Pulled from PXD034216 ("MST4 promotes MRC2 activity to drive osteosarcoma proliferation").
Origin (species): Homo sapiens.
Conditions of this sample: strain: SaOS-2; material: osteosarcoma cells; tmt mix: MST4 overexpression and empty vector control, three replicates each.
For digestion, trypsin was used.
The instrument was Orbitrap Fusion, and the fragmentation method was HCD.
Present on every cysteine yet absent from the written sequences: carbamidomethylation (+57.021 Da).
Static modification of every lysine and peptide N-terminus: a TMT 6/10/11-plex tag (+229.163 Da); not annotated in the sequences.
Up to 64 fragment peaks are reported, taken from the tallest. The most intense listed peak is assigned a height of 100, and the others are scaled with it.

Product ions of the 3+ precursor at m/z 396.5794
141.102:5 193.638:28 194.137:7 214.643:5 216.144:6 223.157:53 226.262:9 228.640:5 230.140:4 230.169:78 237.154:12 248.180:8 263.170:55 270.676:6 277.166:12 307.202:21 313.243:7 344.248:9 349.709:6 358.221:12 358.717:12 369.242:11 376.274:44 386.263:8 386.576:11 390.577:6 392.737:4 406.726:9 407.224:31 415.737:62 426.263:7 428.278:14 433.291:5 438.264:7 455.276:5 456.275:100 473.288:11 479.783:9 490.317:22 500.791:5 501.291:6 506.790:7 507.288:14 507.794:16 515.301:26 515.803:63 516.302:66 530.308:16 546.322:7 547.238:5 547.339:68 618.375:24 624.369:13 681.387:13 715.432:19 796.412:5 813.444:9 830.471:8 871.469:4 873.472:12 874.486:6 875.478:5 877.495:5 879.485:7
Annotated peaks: 193.64 is b1^2 | 194.14 is b1^2+i | 228.64 is b2-NH3^2 | 230.17 is cleaved tag | 237.15 is b2^2 | 277.17 is b3-NH3^2 | 349.71 is b5^2 | 358.22 is y5^2 | 376.27 is y1 | 390.58 is parent-H2O^3 | 406.73 is b6^2 | 456.28 is b2-NH3 | 473.29 is y2-NH3 | 490.32 is y2 | 530.31 is y3-NH3 | 547.34 is y3 | 618.38 is y4 | 624.37 is b4-NH3 | 681.39 is b5-NH3 | 715.43 is y5
Call: RSPAGNK
Estimated probability: 99%
Could also be: nothing close
Calculated mass: 1186.7188 Da; Mass error: -2.0 ppm; Matched intensity: 44%; Backbone bonds with an ion: 6 of 6; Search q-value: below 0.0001; Source protein: FERM, ARHGEF and pleckstrin domain-containing protein 1 (FARP1, Q9Y4F1); Precursor neutral mass: 1186.716 Da; Order not fixed by the main ion series: none